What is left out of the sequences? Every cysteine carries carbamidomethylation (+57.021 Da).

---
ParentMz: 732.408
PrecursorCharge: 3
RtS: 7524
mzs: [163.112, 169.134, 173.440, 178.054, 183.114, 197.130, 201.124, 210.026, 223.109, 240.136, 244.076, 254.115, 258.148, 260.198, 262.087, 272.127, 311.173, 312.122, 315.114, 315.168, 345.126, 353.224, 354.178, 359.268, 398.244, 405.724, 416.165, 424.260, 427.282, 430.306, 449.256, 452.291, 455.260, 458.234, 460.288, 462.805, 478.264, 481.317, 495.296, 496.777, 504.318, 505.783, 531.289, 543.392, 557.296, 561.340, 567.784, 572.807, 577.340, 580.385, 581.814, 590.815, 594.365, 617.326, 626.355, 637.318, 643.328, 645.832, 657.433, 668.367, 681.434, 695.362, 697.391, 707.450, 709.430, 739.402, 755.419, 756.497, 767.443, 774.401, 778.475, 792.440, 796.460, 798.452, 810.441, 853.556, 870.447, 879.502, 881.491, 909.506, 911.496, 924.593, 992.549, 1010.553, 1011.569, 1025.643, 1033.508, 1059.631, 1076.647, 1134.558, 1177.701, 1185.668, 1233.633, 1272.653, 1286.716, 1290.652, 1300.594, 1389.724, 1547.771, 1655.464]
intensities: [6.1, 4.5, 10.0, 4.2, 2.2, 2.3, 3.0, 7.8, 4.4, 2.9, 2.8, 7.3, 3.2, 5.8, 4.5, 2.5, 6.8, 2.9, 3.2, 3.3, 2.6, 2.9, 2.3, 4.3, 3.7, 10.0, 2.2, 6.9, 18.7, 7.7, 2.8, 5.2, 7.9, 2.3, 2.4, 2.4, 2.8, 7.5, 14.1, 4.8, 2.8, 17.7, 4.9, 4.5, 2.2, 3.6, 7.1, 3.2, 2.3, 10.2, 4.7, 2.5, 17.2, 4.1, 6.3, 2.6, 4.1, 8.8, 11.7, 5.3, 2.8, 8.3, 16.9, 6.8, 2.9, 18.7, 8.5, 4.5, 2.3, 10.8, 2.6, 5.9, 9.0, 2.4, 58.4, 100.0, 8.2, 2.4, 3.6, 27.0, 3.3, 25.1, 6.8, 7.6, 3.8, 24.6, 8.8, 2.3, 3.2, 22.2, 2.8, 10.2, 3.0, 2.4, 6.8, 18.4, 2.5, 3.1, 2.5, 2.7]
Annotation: 169.134 -> int PV-CO, 183.114 -> int VT-H2O, 197.130 -> int PV, 201.124 -> int VT, 240.136 -> int EK-H2O, 244.076 -> int TC-H2O, 258.148 -> int EK, 260.198 -> y2, 262.087 -> int TC, 311.173 -> int PVN, 312.122 -> b3-H2O, 359.268 -> y3, 398.244 -> int VNIA, 405.724 -> b8^2+, 424.260 -> int PVNI, 427.282 -> y8^2+, 430.306 -> y4, 452.291 -> int PLAAV, 455.260 -> b9^2+, 458.234 -> b4, 462.805 -> y9^2+, 495.296 -> int PVNIA, 496.777 -> b10-H2O^2+, 504.318 -> y10-H2O^2+, 505.783 -> b10^2+, 543.392 -> y5, 594.365 -> int PVNIAV, 657.433 -> y6, 668.367 -> b6, 739.402 -> b7, 756.497 -> y7, 792.440 -> b8-H2O, 810.441 -> b8, 853.556 -> y8, 909.506 -> b9, 924.593 -> y9, 992.549 -> b10-H2O, 1010.553 -> b10, 1025.643 -> y10, 1185.668 -> y11, 1286.716 -> y12
Top hit: [Acetyl]-ASEKPLAAVTCTAPVNIAVIK
Reliability: 99%
Mods: acetylation on the N-terminus
Elemental formula: C97H167N25O30S
Theoretical neutral mass: 2194.2031 Da
Explained intensity: 61%
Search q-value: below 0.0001
Source protein: Diphosphomevalonate decarboxylase (MVD, P53602)
Protein's organism: Homo sapiens

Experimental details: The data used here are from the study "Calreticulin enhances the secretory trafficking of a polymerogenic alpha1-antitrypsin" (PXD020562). organism=Homo sapiens. Sample conditions: strain: Huh7.5; material: hepatoma cells; treatment: transfected with eYFP-ATZ; extract: GFP-Trap pull-down of eYFP-ATZ. The proteins underwent trypsin digestion. Peptide fragmentation: HCD.